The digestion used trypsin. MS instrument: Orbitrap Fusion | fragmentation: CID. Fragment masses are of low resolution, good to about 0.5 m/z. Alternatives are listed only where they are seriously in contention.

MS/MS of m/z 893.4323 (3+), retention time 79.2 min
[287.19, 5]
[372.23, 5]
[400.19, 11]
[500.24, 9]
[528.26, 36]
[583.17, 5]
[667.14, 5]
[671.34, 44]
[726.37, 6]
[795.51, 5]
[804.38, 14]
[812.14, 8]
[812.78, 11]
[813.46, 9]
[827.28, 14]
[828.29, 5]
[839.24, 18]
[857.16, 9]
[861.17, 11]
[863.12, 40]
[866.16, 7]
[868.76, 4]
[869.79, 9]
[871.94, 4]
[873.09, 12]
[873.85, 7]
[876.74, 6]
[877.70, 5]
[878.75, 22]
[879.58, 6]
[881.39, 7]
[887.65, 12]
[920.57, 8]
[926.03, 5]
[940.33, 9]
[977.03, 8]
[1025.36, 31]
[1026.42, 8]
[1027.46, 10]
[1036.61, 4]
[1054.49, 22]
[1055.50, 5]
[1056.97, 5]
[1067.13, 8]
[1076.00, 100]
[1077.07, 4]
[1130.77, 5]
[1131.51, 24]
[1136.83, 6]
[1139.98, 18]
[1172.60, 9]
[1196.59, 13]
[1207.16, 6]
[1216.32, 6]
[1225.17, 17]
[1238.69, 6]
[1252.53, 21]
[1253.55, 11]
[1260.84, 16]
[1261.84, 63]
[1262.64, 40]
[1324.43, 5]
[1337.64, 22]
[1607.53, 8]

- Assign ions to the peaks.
  667.14: y_5, 1025.36: y_8, 671.34: y_10++, 812.78: y_13++, 869.79: y_14++, 920.57: y_15++, 977.03: y_16++, 1027.46: y_17++, 1076.00: y_18++, 1139.98: y_19++, 1196.59: y_20++, 287.19: b_1, 400.19: b_2, 528.26: b_3, 726.37: b_5, 1054.49: b_8, 1337.64: b_11, 827.28: b_13++, 1056.97: b_17++, 1136.83: b_18++, 1172.60: b_19++, 1252.53: b_20++, 1324.43: y_10-NH3, 1607.53: y_13-NH3, 1036.61: b_8-H2O, 372.23: a_2, 500.24: a_3, 887.65: prec-H2O+++, 1026.42: y_8 isotope, 1055.50: b_8 isotope

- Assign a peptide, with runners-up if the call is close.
  [TMT6plex]-GLQPTLTNPGEC[Carbamidomethyl]RPNFTC[Carbamidomethyl]AC[Carbamidomethyl]R [99%]

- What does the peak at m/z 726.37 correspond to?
  mz=726.37; ion=b_5; description=the first 5 residues (GLQPT), charge 1+

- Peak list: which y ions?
  y5, y8, y10, y13, y14, y15, y16, y17, y18, y19 and y20.